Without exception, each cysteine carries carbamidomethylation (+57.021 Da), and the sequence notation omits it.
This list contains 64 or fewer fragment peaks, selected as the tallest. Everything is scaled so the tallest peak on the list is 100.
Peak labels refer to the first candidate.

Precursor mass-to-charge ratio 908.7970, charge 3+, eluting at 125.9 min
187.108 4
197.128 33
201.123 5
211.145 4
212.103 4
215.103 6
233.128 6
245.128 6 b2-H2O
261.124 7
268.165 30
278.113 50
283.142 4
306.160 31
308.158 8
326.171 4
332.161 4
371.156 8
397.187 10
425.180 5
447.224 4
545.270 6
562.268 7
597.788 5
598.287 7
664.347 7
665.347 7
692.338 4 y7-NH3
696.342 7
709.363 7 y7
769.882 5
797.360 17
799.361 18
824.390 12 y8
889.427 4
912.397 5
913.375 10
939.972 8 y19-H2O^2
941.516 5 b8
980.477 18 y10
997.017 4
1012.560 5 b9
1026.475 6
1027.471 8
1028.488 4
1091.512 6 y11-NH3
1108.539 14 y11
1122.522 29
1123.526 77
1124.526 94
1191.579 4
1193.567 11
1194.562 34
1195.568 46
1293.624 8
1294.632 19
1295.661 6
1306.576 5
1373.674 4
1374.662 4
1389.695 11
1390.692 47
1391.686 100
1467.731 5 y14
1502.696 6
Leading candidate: YVPHFIALAASSPYVQGVDTGFASAR 90%
Calculated monoisotopic mass: 2723.3708 Da | Error: -0.6 ppm | Cleavages seen: 7 of 25 | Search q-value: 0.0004 | Protein: Putative glutamate--cysteine ligase 2 (Rmet_3485, Q1LHL9) | Taxon: Cupriavidus metallidurans | Order taken from the database: Y1-L8, A10-S12, P13-V15, G17-V18, T20-R26

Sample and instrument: Species of origin: Cupriavidus metallidurans CH34. Proteins were cut into peptides with trypsin. Instrument used: Orbitrap Exploris 480. Fragmentation used: HCD.